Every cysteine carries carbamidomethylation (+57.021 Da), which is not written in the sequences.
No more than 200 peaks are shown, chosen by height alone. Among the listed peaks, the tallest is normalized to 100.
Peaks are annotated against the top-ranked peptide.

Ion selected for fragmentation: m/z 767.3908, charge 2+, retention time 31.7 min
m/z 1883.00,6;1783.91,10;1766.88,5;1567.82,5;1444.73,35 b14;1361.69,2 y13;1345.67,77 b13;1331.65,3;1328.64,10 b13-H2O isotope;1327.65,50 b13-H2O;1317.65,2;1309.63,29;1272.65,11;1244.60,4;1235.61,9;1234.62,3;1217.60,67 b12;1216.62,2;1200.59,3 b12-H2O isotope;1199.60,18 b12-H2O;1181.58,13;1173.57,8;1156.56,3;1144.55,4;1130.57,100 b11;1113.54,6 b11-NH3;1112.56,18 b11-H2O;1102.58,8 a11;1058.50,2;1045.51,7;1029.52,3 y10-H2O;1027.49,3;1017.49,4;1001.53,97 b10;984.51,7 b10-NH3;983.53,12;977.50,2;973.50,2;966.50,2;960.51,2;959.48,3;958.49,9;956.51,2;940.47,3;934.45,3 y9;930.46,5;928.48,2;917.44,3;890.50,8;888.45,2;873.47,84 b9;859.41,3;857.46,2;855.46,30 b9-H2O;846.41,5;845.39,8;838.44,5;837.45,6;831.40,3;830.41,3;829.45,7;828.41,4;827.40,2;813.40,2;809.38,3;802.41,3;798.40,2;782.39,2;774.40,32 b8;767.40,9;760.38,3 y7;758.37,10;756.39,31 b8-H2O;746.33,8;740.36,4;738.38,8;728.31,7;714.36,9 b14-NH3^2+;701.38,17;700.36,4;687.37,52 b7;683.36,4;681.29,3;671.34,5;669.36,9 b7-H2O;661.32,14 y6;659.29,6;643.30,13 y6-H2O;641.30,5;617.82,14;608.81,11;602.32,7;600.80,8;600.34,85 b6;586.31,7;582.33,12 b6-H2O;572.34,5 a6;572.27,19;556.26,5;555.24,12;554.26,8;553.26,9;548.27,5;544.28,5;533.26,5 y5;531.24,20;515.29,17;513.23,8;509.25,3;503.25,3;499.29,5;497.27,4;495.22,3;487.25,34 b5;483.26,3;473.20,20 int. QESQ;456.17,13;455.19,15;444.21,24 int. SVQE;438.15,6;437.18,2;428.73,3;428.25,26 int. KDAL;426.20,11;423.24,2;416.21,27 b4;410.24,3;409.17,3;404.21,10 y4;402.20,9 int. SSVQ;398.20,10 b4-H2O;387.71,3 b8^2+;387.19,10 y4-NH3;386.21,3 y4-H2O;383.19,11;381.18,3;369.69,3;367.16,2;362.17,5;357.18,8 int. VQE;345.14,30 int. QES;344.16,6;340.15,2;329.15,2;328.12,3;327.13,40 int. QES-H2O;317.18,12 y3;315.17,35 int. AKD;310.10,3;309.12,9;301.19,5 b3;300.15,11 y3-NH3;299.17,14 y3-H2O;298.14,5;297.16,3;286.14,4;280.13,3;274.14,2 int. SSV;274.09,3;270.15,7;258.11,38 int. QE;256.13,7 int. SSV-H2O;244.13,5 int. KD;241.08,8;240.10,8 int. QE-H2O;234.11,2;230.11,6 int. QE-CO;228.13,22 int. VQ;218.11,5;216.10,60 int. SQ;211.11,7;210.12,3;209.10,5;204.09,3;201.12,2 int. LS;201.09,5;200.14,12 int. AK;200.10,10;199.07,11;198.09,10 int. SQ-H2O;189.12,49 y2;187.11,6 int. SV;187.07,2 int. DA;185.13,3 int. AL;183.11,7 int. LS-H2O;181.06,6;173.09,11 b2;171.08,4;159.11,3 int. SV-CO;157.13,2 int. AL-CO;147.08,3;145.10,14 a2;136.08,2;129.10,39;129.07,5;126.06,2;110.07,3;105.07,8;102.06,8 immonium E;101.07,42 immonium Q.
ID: TAKDALSSVQESQVA - confident
Theoretical neutral mass: 1532.7682 Da | Mass error: -0.8 ppm | Explained intensity: 66% | Cleavages seen: 13 of 14 | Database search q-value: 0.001 | Protein: Apolipoprotein C-III (APOC3, P02656) | Measured neutral mass: 1532.767 Da | Residues the ladder does not order: T1-A2

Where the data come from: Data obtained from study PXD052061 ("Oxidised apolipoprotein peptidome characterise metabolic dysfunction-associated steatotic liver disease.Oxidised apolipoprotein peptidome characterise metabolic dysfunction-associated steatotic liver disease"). Species of origin: Homo sapiens. Recorded for this sample: material: serum. No protease digestion was performed before the peptides were measured. Measurements were performed with Q Exactive as the instrument.